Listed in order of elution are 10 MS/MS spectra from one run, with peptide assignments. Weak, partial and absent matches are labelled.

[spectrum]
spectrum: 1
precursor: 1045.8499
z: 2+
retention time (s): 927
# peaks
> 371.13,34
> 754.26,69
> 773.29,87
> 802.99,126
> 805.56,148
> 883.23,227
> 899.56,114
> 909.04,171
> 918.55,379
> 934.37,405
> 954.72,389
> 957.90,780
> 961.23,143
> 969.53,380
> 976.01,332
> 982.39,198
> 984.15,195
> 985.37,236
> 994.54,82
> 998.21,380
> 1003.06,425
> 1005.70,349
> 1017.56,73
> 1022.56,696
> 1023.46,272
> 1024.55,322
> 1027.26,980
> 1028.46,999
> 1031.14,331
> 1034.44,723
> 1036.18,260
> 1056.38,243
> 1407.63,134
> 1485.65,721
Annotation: nothing assigned
Candidate sequences: no peptide assigned

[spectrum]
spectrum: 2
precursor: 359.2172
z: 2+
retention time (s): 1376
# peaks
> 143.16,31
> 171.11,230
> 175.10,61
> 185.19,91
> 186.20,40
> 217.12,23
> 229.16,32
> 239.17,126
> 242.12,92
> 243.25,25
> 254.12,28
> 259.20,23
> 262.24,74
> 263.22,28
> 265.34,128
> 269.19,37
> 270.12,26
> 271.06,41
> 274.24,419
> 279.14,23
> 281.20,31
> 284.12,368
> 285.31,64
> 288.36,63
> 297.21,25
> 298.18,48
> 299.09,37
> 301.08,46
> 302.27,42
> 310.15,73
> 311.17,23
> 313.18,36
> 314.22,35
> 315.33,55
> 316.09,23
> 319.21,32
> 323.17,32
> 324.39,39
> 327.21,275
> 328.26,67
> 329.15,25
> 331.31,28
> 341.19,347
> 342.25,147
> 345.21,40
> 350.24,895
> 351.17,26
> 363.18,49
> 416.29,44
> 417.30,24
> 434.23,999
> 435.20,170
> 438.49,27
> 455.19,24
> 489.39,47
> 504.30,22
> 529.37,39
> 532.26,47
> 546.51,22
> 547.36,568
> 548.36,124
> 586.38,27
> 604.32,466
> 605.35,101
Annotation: {"y1": 175.10, "y2": 262.24, "y3": 363.18, "y4": 434.23, "y5": 547.36, "y5++": 274.24, "y6": 604.32, "b2": 171.11, "b3": 284.12, "y3-H2O": 345.21, "y5-H2O++": 265.34, "a2": 143.16, "a4": 327.21, "parent-H2O++": 350.24, "y4 iso1": 435.20, "y5 iso1": 548.36, "y6 iso1": 605.35}
Candidate sequences:
* LGIATSR - 0.95
Modifications: none | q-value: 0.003

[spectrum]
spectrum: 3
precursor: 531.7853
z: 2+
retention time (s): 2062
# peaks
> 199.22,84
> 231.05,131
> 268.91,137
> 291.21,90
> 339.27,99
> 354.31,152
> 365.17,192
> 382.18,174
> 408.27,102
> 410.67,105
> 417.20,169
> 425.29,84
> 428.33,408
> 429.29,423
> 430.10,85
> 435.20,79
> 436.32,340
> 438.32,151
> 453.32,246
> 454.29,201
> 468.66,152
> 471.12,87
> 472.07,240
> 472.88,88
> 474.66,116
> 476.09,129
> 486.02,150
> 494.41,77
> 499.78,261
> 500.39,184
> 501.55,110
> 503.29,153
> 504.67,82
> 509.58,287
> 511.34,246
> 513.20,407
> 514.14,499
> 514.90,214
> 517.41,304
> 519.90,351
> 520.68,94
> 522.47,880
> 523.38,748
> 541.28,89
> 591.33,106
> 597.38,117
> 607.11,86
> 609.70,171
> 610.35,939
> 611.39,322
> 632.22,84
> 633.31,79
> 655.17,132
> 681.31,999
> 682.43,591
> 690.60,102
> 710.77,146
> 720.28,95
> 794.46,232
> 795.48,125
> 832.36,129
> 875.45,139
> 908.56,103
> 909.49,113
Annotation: {"y3": 291.21, "y4": 454.29, "y6": 610.35, "y7": 681.31, "y8": 794.46, "y9": 908.56, "y10++": 503.29, "b4": 382.18, "b5": 453.32, "y10-H2O++": 494.41, "b4-NH3": 365.17, "b5-H2O": 435.20, "b7-H2O": 591.33, "a4": 354.31, "parent-H2O++": 522.47, "y6 iso1": 611.39, "y8 iso1": 795.48}
Candidate sequences:
* GPNLAGVYGSK - 0.95
Modifications: none | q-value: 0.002

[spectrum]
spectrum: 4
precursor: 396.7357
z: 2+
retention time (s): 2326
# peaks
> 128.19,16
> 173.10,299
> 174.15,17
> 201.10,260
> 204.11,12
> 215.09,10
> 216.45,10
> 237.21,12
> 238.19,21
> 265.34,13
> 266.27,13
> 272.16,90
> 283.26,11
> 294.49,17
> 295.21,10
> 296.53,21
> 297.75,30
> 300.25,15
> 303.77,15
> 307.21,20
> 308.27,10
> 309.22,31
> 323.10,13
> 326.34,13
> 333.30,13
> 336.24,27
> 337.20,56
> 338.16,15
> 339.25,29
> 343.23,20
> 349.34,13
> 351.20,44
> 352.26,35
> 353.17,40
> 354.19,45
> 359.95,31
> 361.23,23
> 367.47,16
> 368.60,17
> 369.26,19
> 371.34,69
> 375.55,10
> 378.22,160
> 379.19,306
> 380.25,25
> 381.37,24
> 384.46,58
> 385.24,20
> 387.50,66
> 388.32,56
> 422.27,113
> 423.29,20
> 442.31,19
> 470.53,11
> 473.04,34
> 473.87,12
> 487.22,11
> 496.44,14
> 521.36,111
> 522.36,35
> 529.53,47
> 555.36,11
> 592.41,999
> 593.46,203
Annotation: {"y3": 351.20, "y4": 422.27, "y5": 521.36, "y6": 592.41, "b2": 201.10, "b3": 272.16, "b4": 371.34, "a2": 173.10, "y4 iso1": 423.29, "y5 iso1": 522.36, "y6 iso1": 593.46}
Candidate sequences:
* SLAVAFGK - 0.95
Modifications: none | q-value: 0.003

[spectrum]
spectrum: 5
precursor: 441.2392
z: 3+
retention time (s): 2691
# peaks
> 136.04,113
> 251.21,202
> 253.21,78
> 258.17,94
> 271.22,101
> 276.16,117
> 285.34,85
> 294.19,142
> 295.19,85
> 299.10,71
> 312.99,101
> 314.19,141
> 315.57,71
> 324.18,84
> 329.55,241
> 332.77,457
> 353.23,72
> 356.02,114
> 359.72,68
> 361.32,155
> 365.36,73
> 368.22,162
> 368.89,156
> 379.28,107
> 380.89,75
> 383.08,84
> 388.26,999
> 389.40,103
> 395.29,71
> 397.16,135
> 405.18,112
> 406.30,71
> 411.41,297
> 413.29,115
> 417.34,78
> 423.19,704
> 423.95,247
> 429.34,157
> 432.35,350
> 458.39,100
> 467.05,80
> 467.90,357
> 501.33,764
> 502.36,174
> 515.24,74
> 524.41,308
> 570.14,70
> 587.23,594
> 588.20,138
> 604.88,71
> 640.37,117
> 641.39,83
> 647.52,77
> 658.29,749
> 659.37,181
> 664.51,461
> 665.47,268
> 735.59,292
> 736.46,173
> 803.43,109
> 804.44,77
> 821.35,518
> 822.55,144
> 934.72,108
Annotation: {"y3": 388.26, "y4": 501.33, "y4++": 251.21, "y5": 664.51, "y5++": 332.77, "y6": 735.59, "y6++": 368.22, "y10++": 604.88, "b5": 587.23, "b5++": 294.19, "b6": 658.29, "b7": 821.35, "b7++": 411.41, "b8++": 467.90, "b9++": 524.41, "y2-NH3": 258.17, "b5-NH3": 570.14, "b5-H2O++": 285.34, "b9-H2O++": 515.24, "imm. Y": 136.04, "y3 iso1": 389.40, "y4 iso1": 502.36, "b5 iso1": 588.20, "b6 iso1": 659.37, "y6 iso1": 736.46, "b7 iso1": 822.55}
Candidate sequences:
* LTNEEAYLLQK - 0.50
* ITNEEAYLLQK - 0.50

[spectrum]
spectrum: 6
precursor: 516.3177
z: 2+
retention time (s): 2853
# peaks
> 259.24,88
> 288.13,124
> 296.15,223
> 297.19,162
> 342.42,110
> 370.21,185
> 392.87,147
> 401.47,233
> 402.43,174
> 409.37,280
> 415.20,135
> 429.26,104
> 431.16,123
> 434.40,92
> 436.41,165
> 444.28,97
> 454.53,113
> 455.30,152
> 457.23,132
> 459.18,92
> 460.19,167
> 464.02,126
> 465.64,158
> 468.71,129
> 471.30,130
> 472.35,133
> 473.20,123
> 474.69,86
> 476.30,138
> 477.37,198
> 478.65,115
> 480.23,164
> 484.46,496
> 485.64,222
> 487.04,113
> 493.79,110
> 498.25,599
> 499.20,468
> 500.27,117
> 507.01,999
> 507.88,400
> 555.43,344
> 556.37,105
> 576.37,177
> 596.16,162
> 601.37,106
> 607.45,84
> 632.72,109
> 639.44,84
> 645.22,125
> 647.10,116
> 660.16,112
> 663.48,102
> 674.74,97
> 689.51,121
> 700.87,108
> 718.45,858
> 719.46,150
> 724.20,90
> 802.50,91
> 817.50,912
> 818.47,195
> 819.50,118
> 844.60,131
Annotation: {"y4": 484.46, "y5": 555.43, "y6": 718.45, "y7": 817.50, "b4": 477.37, "parent-H2O++": 507.01, "y4 iso1": 485.64, "y5 iso1": 556.37, "y6 iso1": 719.46, "y7 iso1": 818.47}
Candidate sequences:
* ITVYAPIVR - 0.90
Modifications: none | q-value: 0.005

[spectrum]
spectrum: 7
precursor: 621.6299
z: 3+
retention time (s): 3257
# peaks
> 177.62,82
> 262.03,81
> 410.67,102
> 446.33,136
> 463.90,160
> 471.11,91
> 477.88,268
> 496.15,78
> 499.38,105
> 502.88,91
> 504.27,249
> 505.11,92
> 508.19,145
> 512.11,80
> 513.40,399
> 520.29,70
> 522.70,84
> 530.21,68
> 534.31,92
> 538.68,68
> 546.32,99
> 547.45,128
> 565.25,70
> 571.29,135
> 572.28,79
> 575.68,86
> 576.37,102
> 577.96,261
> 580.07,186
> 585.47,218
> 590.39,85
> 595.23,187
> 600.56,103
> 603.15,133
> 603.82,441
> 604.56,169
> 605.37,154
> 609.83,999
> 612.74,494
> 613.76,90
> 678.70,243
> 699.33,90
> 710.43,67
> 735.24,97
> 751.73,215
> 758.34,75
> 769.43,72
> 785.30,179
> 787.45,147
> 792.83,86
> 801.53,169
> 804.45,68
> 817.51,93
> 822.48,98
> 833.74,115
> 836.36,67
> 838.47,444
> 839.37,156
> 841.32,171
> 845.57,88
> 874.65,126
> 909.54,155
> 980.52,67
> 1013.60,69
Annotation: {"y2": 262.03, "y4": 508.19, "y7": 838.47, "y8": 909.54, "y9++": 512.11, "y10++": 585.47, "y13++": 735.24, "b5": 565.25, "b7": 841.32, "b8++": 477.88, "b9++": 513.40, "b12++": 678.70, "b14++": 801.53, "b11-H2O++ or b11-NH3++": 612.74, "y7 iso1": 839.37}
Candidate sequences:
* QHEGLEM[+15.9949]IASENFVSR - 0.95
Modifications: oxidation on M7 | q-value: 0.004

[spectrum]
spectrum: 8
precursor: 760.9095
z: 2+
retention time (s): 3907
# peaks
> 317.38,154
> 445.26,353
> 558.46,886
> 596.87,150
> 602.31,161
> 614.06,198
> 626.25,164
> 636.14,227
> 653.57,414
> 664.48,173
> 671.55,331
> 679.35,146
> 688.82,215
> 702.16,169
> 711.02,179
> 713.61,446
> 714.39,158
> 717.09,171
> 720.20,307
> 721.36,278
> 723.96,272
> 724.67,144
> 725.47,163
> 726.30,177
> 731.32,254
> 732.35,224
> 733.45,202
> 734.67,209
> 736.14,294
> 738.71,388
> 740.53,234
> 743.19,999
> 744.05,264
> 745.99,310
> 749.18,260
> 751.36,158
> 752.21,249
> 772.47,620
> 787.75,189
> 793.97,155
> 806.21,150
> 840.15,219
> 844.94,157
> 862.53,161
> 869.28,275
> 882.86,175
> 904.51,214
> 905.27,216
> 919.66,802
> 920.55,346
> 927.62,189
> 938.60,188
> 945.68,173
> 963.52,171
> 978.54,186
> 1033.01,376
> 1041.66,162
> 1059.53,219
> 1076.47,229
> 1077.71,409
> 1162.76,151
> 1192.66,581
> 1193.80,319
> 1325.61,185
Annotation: {"y4": 445.26, "y6": 671.55, "b10": 1076.47, "y6-H2O": 653.57, "y5 or b6": 558.46, "b9-H2O or y8-H2O": 945.68, "b9 or y8": 963.52, "parent-H2O++": 752.21}
Candidate sequences:
* SAQTAVYELLGVNR - 0.30

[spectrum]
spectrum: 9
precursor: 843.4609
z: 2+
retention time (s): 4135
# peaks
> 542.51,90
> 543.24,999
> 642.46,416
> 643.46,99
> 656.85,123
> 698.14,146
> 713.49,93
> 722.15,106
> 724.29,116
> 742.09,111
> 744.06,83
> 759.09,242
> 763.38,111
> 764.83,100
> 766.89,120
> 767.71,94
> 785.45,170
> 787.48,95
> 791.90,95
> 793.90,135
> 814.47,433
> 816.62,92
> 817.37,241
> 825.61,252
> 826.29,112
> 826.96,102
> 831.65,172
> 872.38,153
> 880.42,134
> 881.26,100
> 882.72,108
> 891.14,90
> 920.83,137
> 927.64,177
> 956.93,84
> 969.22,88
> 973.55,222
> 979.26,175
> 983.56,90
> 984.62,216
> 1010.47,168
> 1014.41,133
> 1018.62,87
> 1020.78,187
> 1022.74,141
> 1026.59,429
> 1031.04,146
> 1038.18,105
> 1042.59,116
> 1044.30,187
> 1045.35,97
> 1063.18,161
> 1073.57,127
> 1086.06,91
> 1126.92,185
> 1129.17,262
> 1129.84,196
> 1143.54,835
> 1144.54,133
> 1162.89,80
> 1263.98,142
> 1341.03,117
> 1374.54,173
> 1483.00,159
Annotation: {"y5": 543.24, "y6": 642.46, "y7": 713.49, "y8": 814.47, "y9": 927.64, "y10": 1042.59, "b8": 872.38, "b9": 973.55, "b11": 1143.54, "b10-H2O": 1026.59, "y6 iso1": 643.46, "b11 iso1": 1144.54}
Candidate sequences:
* AIQMISDITAVPEIGK - 0.99
Modifications: none | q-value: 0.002

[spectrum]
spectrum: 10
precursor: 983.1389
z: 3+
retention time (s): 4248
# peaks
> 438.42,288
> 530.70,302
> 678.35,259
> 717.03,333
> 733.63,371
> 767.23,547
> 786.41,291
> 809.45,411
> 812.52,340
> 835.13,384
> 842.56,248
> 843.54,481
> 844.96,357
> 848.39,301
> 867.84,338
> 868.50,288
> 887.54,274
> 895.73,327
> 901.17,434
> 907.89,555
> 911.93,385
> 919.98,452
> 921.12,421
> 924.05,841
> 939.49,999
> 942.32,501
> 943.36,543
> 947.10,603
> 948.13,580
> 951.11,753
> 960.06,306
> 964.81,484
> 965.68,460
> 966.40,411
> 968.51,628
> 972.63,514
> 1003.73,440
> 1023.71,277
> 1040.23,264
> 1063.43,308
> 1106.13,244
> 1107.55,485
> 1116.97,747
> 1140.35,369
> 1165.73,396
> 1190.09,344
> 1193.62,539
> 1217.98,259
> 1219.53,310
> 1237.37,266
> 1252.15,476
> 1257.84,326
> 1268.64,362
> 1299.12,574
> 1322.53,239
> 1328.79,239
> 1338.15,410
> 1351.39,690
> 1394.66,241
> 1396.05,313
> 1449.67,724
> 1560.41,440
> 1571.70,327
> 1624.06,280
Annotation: nothing assigned
Candidate sequences: unassigned

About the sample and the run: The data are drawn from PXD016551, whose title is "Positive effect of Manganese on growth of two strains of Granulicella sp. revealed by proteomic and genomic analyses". Species: Granulicella sp. Conditions of this sample: strain: WH15; genome: CP042596; material: cells (cytosolic protein extract); time: day 4 of growth; medium: PSYL5 medium. For digestion, trypsin was used. The measurements used LTQ Orbitrap Velos as the mass spectrometer and CID for fragmentation. MS2 resolution: low (0.5 m/z tolerance).